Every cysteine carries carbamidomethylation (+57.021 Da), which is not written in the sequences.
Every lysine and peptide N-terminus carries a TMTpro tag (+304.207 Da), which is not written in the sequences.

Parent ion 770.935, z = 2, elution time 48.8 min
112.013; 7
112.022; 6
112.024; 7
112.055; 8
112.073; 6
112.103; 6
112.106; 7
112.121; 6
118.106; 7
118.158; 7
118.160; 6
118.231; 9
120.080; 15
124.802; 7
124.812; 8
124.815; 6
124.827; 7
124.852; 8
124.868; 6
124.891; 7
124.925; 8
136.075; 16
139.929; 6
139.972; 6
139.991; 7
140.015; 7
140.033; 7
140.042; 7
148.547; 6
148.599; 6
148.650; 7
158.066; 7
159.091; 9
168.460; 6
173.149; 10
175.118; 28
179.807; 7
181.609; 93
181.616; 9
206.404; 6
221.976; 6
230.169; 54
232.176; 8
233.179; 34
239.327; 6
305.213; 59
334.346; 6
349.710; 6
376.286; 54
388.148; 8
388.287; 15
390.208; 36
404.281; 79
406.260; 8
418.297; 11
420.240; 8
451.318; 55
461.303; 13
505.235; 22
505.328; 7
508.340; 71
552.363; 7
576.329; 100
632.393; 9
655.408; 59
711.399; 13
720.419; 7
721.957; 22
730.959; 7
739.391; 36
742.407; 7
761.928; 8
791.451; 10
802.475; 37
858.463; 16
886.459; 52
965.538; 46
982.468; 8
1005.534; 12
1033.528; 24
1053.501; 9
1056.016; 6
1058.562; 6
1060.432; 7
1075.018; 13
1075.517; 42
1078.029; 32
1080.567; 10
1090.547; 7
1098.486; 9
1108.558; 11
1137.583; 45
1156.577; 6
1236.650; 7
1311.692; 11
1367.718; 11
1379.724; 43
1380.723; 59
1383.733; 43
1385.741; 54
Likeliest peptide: VGDYFFGK, probability 99%
Modified residues: only the fixed ones
Monoisotopic mass: 1539.8583 Da
Protein: Endoplasmic reticulum aminopeptidase 1 (ERAP1, Q9NZ08)
Residues: 396-403
Organism: Homo sapiens
Residues whose order the peaks leave open: none
Peak annotations: 120.080 is imm(F); 136.075 is imm(Y); 305.213 is cleaved tag; 376.286 is a(1); 404.281 is b(1); 451.318 is y(1); 461.303 is b(2); 508.340 is y(2); 576.329 is b(3); 655.408 is y(3); 711.399 is a(4); 739.391 is b(4); 761.928 is precursor-H2O^2; 802.475 is y(4); 858.463 is a(5); 886.459 is b(5); 965.538 is y(5); 1005.534 is a(6); 1033.528 is b(6); 1080.567 is y(6); 1090.547 is b(7); 1137.583 is y(7)

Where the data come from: Sample from Homo sapiens. Experimental condition: material: Merkel cell carcinoma cells. The proteins were cleaved with trypsin. Measured on Orbitrap Eclipse (HCD).